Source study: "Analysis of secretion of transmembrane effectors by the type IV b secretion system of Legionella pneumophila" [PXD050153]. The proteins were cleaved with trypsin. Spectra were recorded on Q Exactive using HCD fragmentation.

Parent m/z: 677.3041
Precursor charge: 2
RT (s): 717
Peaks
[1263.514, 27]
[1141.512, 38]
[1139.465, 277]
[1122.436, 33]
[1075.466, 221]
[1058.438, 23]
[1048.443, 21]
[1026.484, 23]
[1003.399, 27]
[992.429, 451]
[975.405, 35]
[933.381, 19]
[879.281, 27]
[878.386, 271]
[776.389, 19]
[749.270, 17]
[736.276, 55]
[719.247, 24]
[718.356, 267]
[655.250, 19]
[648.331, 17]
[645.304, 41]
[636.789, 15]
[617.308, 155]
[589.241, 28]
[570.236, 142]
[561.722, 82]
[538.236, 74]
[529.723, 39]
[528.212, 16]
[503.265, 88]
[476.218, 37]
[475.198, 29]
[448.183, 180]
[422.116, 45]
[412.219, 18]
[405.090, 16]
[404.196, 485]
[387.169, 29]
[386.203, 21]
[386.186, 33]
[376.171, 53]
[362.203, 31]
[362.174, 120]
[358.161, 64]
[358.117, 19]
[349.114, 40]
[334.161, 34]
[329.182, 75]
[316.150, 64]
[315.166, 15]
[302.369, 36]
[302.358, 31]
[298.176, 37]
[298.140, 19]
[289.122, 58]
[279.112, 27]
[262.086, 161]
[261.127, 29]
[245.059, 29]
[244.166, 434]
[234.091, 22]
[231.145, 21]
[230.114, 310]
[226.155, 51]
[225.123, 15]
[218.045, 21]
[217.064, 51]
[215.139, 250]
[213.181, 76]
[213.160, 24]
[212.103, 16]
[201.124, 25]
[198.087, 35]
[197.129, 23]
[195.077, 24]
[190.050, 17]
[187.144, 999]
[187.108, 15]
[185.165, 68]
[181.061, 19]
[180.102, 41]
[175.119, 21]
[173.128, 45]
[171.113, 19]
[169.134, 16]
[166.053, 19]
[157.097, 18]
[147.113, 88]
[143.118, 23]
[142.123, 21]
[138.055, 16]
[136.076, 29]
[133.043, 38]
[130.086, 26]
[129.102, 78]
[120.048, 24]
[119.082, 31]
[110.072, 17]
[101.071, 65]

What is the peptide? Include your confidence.
- TIM[Oxidation]NC[Carbamidomethyl]TNVC[Carbamidomethyl]PK [very strong]

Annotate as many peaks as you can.
y1-H2O at 129.102 | y1-NH3 at 130.086 | imm. C(cam) at 133.043 | y1 at 147.113 | a2 at 187.144 | b2-H2O at 197.129 | b2 at 215.139 | y2-H2O at 226.155 | int M[Oxidation]N-CO at 234.091 | y2 at 244.166 | int IM[Oxidation] at 261.127 | int M[Oxidation]N at 262.086 | b3-CH4SO at 298.176 | int TNV at 315.166 | b3 at 362.174 | y3-H2O at 386.186 | y3-NH3 at 387.169 | y3 at 404.196 | b4-CH4SO at 412.219 | int M[Oxidation]NC[Carbamidomethyl] at 422.116 | int C[Carbamidomethyl]TNV at 475.198 | b4 at 476.218 | y4 at 503.265 | y9-CH4SO^2 at 538.236 | y9-NH3^2 at 561.722 | y9^2 at 570.236 | y5 at 617.308 | precursor-CH4SO^2 at 645.304 | y6 at 718.356 | y7 at 878.386 | b8-NH3 at 933.381 | y8-NH3 at 975.405 | y8 at 992.429 | y9-CH4SO at 1075.466 | y9-NH3 at 1122.436 | y9 at 1139.465